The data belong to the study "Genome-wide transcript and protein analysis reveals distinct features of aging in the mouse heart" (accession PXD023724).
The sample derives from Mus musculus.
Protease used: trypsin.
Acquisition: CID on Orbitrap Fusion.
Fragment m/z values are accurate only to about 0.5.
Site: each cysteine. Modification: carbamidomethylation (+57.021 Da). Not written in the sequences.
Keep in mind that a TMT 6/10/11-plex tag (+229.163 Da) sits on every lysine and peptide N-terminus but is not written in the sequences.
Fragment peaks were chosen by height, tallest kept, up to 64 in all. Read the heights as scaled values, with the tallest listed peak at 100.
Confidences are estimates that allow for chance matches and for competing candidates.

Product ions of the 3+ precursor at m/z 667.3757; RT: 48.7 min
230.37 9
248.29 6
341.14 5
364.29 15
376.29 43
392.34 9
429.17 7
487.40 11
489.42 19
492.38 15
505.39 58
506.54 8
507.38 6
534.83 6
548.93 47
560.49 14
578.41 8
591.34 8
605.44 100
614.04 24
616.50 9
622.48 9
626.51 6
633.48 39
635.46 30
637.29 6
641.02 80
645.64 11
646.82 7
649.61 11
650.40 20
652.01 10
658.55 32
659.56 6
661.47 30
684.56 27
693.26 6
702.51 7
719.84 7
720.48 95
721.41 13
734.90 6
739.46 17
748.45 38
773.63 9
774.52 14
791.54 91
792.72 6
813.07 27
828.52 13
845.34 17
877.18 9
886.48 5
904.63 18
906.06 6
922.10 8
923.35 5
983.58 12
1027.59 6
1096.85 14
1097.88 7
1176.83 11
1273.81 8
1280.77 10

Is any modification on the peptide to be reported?
Negative.

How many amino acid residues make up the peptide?
14 residues in total.

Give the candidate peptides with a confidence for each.
- PREDGAQLLASQEK (prob. 99%)

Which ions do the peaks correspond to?
y1 376.29; y2 505.39; y3 633.48; y4 720.48; y5 791.54; y6 904.63; y10 1273.81; b4++ 364.29; b7 983.58; b7++ 492.38; b8++ 548.93; b9++ 605.44; b10 1280.77; b10++ 641.02; b11++ 684.56; b12++ 748.45; b13++ 813.07; y2-H2O 487.40; y3-NH3 616.50; y4-H2O 702.51; y5-NH3 774.52; y13-H2O++ 828.52; b12-H2O++ 739.46; parent-H2O+++ 661.47; y2 13C 506.54; y4 13C 721.41; y5 13C 792.72

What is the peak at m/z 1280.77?
At m/z 1280.77: b10, corresponding to the first 10 residues (PREDGAQLLA), charge 1+.